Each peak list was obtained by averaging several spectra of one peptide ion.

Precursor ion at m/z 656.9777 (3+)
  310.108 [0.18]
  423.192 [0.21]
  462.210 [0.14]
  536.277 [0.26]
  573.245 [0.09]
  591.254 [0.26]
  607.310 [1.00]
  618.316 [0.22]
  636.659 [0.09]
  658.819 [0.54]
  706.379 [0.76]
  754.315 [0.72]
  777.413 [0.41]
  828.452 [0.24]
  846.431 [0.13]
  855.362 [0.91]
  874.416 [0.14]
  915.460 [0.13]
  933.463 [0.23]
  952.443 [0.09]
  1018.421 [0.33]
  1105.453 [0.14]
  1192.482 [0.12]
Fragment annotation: 607.310 b6, 855.362 y7, 706.379 b7, 754.315 y6, 777.413 b8, 1018.421 y8, 591.254 y5, 536.277 b5, 933.463 b10-H2O, 423.192 b4, 310.108 b3, 462.210 y4, 1105.453 y9, 846.431 b9-H2O, 1192.482 y10, 573.245 y5-H2O
What it could be:
1) DGHLLAVASSYTYEEGEK (prob. 0.99)
Modifications: none; Chemical formula: C86H129N21O32; Monoisotopic mass: 1967.9113 Da; Bonds covered: 12 of 17

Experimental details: The sample was taken from Zea mays. Ion dissociation was performed by CID.